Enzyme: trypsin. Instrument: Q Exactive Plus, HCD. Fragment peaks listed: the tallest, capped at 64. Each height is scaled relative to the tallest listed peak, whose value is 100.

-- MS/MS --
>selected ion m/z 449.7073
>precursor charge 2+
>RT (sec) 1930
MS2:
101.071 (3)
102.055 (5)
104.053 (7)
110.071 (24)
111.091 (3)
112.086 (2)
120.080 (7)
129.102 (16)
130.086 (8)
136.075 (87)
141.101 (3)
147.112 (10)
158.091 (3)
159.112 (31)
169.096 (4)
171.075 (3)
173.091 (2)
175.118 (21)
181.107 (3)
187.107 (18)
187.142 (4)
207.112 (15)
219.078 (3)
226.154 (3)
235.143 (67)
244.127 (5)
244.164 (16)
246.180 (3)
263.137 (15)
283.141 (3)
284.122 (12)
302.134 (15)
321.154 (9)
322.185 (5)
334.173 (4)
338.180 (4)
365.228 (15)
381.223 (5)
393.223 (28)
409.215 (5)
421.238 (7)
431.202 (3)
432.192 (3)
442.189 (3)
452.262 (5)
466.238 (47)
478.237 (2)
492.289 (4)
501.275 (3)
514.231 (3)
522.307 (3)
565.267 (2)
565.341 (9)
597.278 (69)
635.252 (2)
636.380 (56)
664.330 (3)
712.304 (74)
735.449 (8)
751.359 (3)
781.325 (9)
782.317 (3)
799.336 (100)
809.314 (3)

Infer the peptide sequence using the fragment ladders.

Converting the precursor at m/z 449.7073 (2+) to neutral mass gives 897.400 Da.

y ladder as read from the C-terminus, with water plus a proton (19.018) as the base:
y1 175.118: +156.100 = R
y2 338.180: +163.062 = Y
y3 409.215: +71.035 = A
y4 466.238: +57.023 = G
y5 597.278: +131.040 = M
y6 712.304: +115.026 = D
y7 799.336: +87.032 = S
How far from the last y ion to MH+? 99.07 = V

Reading the b ions from the N-terminus, with a proton (1.007) as the start:
b2 187.107: +186.100 = a gap consistent with S + V
b3 302.134: +115.027 = D

The assignment is VSDMGAYR, and calculation gives its mass as 897.401 Da.

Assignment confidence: 99%
Peak labels: 104.053 = Imm-M | 112.086 = Imm-R-NH3 | 136.075 = Imm-Y | 158.091 = y1-NH3 | 159.112 = a2 | 169.096 = b2-H2O | 175.118 = y1 | 187.107 = b2 | 284.122 = b3-H2O | 302.134 = b3 | 321.154 = y2-NH3 | 338.180 = y2 | 409.215 = y3 | 466.238 = y4 | 597.278 = y5 | 712.304 = y6 | 781.325 = y7-H2O | 799.336 = y7